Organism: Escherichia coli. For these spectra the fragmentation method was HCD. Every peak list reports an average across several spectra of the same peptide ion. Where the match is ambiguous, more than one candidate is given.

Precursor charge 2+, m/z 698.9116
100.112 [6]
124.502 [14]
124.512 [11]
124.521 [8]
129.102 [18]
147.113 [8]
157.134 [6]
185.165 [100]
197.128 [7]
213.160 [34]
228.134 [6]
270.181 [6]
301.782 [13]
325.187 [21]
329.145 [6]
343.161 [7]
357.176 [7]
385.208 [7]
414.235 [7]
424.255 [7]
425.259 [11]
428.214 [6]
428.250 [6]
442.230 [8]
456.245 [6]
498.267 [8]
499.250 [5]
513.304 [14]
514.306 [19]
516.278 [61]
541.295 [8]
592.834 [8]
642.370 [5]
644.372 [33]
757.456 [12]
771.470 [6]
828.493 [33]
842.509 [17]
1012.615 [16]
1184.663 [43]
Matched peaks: 185.165 a2, 516.278 y5, 1184.663 y12, 213.160 b2, 644.372 y6, 828.493 y8, 129.102 y1-18, 1012.615 y10, 757.456 y7, 592.834 y12^2+, 498.267 y5-18, 147.113 y1, 442.230 b5, 414.235 a5, 385.208 b4, 357.176 int GDGI[Methyl], 329.145 int VGDG, 270.181 b3, 499.250 y5-17, 642.370 y13^2+
Plausible peptides:
  IVGDGI[Methyl]AIKPTGNK: 99%
Explained intensity: 68%; Protein: PTS system glucose-specific EIIA component (crr, P69783); Location: 46-59; Protein's organism: Escherichia coli; Stretches of unproven order: P10-N13